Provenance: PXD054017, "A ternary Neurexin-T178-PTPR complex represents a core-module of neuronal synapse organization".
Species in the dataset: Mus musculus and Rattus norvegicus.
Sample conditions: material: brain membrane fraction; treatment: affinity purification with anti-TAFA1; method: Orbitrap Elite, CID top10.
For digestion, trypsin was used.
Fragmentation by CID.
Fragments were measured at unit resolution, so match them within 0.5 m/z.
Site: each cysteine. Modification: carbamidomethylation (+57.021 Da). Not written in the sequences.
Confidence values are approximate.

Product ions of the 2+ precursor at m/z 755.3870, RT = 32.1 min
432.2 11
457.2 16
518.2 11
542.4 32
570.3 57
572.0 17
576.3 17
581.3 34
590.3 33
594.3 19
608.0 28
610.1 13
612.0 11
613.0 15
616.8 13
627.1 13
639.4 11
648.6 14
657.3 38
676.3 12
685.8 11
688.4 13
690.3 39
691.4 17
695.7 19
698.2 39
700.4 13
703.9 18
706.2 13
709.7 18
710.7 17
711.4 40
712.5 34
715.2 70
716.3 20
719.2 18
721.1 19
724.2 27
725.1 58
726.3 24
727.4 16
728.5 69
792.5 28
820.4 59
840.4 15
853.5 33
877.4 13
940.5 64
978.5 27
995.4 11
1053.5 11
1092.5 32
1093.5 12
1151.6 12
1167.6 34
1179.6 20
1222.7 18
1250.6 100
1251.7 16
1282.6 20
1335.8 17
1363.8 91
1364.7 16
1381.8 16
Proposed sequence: ARDNISYGTNSALK
ID confidence: high, 99%
Mods: none; Molecular formula: C63H104N20O23; Calculated monoisotopic mass: 1508.7583 Da; Residues whose order the peaks leave open: A1-R2
Peak identities:
457.2	b4
570.3	b5
590.3	b11^2+
639.4	b6-18
657.3	b6
690.3	y7
691.4	y7 isotope
820.4	b7
853.5	y8
877.4	b8
940.5	y9
978.5	b9
1053.5	y10
1092.5	b10
1093.5	b10 isotope
1167.6	y11
1179.6	b11
1250.6	b12
1251.7	b12 isotope
1282.6	y12
1363.8	b13
1364.7	b13 isotope